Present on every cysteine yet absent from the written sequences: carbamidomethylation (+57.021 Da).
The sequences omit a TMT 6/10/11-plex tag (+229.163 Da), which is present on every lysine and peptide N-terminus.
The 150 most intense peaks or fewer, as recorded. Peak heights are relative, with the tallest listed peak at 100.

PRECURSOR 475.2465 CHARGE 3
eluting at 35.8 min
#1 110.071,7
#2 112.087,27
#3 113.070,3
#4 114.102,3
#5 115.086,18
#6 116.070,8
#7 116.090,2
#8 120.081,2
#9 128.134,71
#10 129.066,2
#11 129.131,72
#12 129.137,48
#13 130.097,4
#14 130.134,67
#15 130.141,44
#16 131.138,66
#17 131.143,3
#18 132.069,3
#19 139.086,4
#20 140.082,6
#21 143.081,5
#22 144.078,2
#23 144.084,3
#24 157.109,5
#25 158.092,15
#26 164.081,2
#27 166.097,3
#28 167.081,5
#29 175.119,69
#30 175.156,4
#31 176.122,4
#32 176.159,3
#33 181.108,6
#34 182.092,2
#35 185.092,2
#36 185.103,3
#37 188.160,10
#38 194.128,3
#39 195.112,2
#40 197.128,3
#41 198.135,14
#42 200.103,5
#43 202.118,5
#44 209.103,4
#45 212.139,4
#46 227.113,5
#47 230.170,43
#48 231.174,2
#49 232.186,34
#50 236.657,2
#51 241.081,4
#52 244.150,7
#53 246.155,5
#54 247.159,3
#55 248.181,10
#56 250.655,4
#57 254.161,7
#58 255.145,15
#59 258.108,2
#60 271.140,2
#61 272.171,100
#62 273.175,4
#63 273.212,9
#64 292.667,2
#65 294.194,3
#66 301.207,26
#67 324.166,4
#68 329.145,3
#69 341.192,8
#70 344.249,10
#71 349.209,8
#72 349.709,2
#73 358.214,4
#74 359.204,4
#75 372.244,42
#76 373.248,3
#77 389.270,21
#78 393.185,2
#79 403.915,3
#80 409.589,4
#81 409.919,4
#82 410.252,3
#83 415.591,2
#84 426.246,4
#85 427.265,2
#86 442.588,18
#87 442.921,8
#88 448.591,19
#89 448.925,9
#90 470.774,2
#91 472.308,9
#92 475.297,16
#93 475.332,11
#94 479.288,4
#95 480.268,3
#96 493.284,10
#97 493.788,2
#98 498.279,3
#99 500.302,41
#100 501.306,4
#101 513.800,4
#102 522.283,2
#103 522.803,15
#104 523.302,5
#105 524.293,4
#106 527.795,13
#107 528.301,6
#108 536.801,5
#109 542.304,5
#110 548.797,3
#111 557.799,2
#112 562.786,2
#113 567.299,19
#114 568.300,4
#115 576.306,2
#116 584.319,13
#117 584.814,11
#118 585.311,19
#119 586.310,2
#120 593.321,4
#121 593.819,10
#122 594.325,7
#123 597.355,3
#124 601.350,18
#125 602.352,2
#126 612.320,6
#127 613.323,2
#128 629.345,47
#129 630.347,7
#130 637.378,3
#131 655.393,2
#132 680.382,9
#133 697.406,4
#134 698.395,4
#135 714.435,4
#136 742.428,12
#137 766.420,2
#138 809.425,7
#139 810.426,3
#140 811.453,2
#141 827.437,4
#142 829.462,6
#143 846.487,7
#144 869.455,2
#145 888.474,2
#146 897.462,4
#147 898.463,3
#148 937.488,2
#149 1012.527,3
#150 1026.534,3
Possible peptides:
  AAQELSRS[+79.9663]PR (confidence 95%)
Mods: phosphorylation on S8; Precursor error: -0.5 ppm; Matched intensity: 64%; Bonds covered: 9 of 9; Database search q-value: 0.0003; Protein: Tubby-related protein 4 (TULP4, Q9NRJ4); Protein positions: 558-567; Measured neutral mass: 1422.718 Da; Residues whose order the peaks leave open: none
Marked peaks:
272.17 y2
129.13 reporter
128.13 reporter
175.12 y1
130.13 reporter
131.14 reporter
129.14 reporter
629.35 b4
130.14 reporter
230.17 intact tag
372.24 b2
500.30 b3
112.09 imm(R-NH3)
301.21 b1
601.35 a4
442.59 p-H3PO4³⁺
158.09 y1-NH3
255.15 y2-NH3
527.80 b8-H3PO4²⁺
742.43 b5
344.25 a2
493.28 b7²⁺
472.31 a3
273.21 a1
442.92 p-H3PO4³⁺ M+1
341.19 y3-H3PO4
349.21 y6-H3PO4²⁺
630.35 b4 M+1
254.16 y2-H2O
612.32 b4-NH3
528.30 b8-H3PO4²⁺ M+1
829.46 b6
157.11 y1-H2O
200.10 internal AQ
697.41 y6-H3PO4
714.44 a5
273.18 y2 M+1
176.12 y1 M+1
501.31 b3 M+1
329.15 internal AQE
131.14 reporter
373.25 b2 M+1
811.45 b6-H2O
258.11 internal QE
613.32 b4-NH3 M+1
231.17 intact tag M+1
602.35 a4 M+1
349.71 y6-H3PO4²⁺ M+1
493.79 b7²⁺ M+1
292.67 y5-H3PO4²⁺

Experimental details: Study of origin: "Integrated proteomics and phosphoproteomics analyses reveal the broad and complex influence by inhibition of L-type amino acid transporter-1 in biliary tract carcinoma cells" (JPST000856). The biological material was derived from Homo sapiens. Conditions of this sample: strain: KKU-213; material: biliary tract cancer cells; extract: IMAC phosphopeptide enrichment. The digestion used trypsin. Instrument of acquisition: Q Exactive.